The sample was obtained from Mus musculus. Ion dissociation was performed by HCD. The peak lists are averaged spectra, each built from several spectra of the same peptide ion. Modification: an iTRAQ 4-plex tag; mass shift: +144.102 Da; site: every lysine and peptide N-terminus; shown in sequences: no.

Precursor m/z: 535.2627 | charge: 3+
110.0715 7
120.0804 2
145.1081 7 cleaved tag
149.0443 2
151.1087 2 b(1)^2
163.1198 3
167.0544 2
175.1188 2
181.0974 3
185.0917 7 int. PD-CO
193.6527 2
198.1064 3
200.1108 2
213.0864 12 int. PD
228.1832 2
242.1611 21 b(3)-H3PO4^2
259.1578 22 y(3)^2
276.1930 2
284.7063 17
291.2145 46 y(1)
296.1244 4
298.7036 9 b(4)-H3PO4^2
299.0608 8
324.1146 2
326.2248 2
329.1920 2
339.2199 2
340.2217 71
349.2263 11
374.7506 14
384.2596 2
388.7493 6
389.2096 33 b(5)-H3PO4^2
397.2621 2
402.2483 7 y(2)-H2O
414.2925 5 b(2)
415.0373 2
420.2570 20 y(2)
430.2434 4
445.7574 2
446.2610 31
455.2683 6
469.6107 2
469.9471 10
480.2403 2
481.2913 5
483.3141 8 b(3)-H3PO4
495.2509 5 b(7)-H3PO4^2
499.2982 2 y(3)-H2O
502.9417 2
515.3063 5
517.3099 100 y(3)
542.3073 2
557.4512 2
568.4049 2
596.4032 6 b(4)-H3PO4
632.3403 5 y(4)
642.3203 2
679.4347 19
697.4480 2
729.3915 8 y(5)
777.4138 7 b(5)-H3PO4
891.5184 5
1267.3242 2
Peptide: RLS[Phospho]LT[Phospho]PDPEK - 99%
Modifications: phosphorylation on S3 and phosphorylation on T5
Elemental formula: C58[13C]6H112N16[15N]2O25P2
Theoretical neutral mass: 1602.7663 Da
Explained intensity: 54%
Bonds covered: 7 of 9
From protein: FK506-binding protein 15 (Fkbp15, Q6P9Q6)
Species: Mus musculus